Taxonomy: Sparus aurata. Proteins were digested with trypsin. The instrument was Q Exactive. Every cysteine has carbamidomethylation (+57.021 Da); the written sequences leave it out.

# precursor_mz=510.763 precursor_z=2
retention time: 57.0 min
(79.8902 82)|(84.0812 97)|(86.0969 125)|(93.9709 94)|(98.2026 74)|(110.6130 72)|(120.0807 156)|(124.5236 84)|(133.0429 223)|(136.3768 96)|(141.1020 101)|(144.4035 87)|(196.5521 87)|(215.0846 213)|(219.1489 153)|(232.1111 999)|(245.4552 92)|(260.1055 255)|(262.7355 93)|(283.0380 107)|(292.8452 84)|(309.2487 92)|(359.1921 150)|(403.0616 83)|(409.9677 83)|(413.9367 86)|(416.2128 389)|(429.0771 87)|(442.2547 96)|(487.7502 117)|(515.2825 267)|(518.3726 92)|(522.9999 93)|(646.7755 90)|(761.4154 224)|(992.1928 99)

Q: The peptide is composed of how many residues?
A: Number of residues: 9.

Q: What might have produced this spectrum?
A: CVFVVGPDK (0.99)

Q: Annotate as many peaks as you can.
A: 84.0812: Imm-K-17 | 120.0807: Imm-F | 133.0429: a(1) | 232.1111: a(2) | 260.1055: b(2) | 359.1921: y(3) | 416.2128: y(4) | 515.2825: y(5) | 761.4154: y(7)

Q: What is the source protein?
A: Peroxiredoxin-6 (prdx6, A0A671V7L5), residues 131 to 139.